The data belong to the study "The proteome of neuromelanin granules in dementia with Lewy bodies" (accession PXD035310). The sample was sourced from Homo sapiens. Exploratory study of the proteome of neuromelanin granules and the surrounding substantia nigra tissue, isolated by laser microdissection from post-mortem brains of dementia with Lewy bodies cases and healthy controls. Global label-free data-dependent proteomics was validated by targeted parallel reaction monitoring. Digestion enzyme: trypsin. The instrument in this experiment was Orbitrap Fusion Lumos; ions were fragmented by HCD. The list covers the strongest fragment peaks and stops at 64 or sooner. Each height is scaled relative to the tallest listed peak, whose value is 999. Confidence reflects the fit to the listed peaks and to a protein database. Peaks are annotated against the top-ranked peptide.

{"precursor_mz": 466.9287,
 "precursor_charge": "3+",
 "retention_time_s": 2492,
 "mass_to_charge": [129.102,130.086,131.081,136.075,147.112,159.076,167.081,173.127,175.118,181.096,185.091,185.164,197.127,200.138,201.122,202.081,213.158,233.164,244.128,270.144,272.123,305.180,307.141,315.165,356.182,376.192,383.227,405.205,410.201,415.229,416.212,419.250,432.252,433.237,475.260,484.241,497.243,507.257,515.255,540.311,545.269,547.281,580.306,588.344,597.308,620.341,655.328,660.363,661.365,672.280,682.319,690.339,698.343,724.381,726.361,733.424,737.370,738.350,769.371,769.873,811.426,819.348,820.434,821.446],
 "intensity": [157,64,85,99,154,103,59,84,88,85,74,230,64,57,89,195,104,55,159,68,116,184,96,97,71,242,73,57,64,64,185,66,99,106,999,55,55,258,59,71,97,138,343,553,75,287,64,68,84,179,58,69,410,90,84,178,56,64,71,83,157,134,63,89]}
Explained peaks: 175.118 [y1], 244.128 [a2], 272.123 [b2], 315.165 [int(SNI)], 376.192 [y3], 475.260 [y4], 588.344 [y5], 698.343 [b6], 811.426 [b7]
Peptide: (cam)-DVKPSNILVNSR (low); else D(cam)VKPSNILVNSR (very low)
The fragments leave the site open.
Measured neutral mass: 1397.764 Da